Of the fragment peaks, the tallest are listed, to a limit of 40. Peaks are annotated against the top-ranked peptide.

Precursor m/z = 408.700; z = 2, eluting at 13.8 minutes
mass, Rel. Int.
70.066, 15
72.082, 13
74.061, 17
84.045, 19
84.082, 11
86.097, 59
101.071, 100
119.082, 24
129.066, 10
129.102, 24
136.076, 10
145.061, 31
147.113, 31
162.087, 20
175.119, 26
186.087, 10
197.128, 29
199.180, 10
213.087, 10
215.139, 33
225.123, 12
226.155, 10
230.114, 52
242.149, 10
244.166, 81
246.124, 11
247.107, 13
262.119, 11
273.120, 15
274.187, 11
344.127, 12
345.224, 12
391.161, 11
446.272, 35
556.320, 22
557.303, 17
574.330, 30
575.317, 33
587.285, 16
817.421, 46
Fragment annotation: 147.113 [y1 +K], 244.166 [y2 +P], 587.285 [y5 +MPD], 230.114 [b2 +TQ], 129.102 [y1-18], 226.155 [y2-18], 213.087 [b2-17], 344.127 [b3-17], 74.061 [a1], 70.066 [imm(P)], 84.045 [imm(Q-17)], 84.082 [imm(K-17)], 101.071 [imm(Q)]
Possible peptides:
* TQMPDPK	very likely, 90%
Mods: none
Molecular formula: C34H57N9O12S
Monoisotopic mass: 815.3847 Da
Matched intensity: 41%
Bonds covered: 3 of 6
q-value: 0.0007

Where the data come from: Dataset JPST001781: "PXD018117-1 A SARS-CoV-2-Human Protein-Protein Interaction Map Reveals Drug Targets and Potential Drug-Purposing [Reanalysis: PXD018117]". Affinity-purification mass spectrometry was used to map physical interactions between 26 SARS-CoV-2 proteins, used as baits, and human host proteins in cultured human cells, to find druggable host factors. Peptides were generated by digestion with trypsin. Run on Q Exactive Plus.